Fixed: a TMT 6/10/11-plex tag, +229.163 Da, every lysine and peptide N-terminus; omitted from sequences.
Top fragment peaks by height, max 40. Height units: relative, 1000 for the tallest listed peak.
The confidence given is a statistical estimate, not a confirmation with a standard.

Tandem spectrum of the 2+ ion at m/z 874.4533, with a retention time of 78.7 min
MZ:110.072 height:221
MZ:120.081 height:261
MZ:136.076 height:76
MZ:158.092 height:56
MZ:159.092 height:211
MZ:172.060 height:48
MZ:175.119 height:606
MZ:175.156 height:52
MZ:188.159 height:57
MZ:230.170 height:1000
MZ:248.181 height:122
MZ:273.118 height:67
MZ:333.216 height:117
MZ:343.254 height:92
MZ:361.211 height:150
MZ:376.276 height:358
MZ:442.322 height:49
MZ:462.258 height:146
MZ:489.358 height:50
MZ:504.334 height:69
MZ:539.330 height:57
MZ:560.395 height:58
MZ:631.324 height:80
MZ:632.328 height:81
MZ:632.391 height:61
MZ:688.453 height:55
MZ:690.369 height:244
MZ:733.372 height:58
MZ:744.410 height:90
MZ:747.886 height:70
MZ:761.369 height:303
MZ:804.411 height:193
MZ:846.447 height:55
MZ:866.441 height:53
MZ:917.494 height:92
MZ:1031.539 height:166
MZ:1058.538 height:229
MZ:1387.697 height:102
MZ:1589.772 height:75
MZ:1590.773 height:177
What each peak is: 158.092 y1-NH3+ | 159.092 immonium W | 175.119 y1+ | 230.170 intact tag | 273.118 y2-NH3+ | 333.216 a1+ | 361.211 b1+ | 462.258 b2+ | 690.369 b4+ | 804.411 b5+ | 917.494 b6+ | 1031.539 b7+ | 1058.538 y9+ | 1387.697 y12+
Call: MTLDNINWAAVDR
Est. probability: 99%
Mods: only the fixed ones
Error: -0.3 ppm
Matched intensity: 55%
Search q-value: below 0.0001
Organism: Equus caballus
Precursor neutral mass: 1746.892 Da

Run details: Source organism: Equus caballus. The sample: strain: Warmblood; material: gluteus medius muscle; mixed groups: myofibrillar myopathy and control horses in one TMT10 set; extract: RIPA buffer protein extract, tryptic peptides. enzyme=trypsin. Instrument | Q Exactive HF.